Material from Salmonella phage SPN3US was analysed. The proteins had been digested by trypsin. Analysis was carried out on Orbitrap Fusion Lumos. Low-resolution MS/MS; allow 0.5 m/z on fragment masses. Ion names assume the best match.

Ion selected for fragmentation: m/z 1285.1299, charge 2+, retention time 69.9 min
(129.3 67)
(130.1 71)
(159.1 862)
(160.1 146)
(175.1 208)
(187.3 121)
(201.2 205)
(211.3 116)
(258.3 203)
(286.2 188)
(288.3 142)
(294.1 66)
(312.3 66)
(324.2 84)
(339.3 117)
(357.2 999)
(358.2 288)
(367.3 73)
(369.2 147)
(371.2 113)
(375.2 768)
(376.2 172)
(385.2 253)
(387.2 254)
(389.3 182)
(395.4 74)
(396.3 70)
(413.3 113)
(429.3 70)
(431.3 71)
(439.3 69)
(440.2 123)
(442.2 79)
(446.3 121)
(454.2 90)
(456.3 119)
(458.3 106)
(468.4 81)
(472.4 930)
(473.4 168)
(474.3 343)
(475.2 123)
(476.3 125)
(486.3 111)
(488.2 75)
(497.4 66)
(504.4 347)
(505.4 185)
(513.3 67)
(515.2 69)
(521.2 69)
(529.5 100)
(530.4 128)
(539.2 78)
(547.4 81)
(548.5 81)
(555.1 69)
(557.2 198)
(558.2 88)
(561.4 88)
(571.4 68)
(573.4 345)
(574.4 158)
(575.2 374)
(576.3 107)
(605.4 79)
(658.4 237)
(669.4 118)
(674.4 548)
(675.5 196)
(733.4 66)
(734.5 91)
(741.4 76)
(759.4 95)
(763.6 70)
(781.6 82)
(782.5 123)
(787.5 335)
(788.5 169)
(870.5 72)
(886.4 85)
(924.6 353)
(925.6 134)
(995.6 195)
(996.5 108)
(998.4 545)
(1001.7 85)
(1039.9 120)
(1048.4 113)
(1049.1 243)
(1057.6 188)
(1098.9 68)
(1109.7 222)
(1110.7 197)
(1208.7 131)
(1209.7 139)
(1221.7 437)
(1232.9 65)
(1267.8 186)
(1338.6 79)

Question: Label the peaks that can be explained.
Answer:
m/z 175.1: y1
m/z 472.4: y4
m/z 573.4: y5
m/z 674.4: y6
m/z 787.5: y7
m/z 924.6: y8
m/z 995.6: y9
m/z 1109.7: y10
m/z 1208.7: y11
m/z 669.4: y12^2
m/z 870.5: y16^2
m/z 998.4: y19^2
m/z 474.3: b4
m/z 575.2: b5
m/z 759.4: b7
m/z 357.2: b3-H2O
m/z 456.3: b4-H2O
m/z 557.2: b5-H2O
m/z 741.4: b7-H2O
m/z 446.3: a4
m/z 547.4: a5
m/z 375.2: y3 or b3
m/z 159.1: W immonium
m/z 358.2: b3-H2O M+1
m/z 473.4: y4 M+1
m/z 475.2: b4 M+1
m/z 558.2: b5-H2O M+1
m/z 574.4: y5 M+1
m/z 576.3: b5 M+1
m/z 675.5: y6 M+1
m/z 788.5: y7 M+1
m/z 925.6: y8 M+1
m/z 996.5: y9 M+1
m/z 1110.7: y10 M+1

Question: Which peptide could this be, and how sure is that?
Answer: STWVTPSAESADEVNAHLTTPLSR
How sure: 98%
Alternatives: none found

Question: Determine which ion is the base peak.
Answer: That peak, m/z 357.2, is b3-H2O: the first 3 residues (STW), charge 1+ after loss of water.

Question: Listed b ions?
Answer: b4, b5 and b7.

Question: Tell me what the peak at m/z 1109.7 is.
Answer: The ion y10 gives the peak at m/z 1109.7; it corresponds to the last 10 residues (NAHLTTPLSR), charge 1+.

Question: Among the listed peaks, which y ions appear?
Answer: y1, y4, y5, y6, y7, y8, y9, y10, y11, y12, y16 and y19.